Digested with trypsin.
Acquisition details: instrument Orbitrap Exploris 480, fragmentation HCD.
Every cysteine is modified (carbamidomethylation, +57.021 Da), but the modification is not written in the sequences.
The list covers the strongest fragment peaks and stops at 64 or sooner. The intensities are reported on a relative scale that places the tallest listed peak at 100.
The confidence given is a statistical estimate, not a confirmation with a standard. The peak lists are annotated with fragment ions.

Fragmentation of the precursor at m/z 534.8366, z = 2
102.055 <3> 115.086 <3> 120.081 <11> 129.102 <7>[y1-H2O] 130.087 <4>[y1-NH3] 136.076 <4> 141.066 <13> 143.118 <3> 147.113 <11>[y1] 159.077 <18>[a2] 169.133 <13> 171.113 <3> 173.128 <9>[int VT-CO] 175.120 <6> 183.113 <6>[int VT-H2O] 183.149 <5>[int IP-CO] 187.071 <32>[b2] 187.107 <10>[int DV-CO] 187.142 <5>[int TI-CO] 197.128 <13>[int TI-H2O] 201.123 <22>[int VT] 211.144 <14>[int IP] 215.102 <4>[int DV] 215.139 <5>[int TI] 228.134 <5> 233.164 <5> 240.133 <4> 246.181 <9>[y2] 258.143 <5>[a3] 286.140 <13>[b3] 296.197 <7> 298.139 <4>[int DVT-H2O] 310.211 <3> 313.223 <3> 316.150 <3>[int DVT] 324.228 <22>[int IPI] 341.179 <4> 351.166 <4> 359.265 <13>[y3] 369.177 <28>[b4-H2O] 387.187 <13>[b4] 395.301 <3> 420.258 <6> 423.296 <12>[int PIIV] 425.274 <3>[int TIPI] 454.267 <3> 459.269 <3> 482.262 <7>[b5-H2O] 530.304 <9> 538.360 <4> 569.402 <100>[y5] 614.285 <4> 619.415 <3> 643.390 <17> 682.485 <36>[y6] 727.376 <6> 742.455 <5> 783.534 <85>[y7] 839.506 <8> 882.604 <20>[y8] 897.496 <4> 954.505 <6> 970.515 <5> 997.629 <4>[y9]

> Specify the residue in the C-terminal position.
K, lysine.

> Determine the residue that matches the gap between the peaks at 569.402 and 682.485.
For a gap of 113.083, the match is leucine or isoleucine (L/I), with residue mass 113.084.

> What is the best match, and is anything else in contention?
{"ADVTIPIIVK": "99%"}

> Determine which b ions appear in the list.
b2, b3 and b4.

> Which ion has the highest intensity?
m/z 569.402 = y5; the last 5 residues (PIIVK), charge 1+.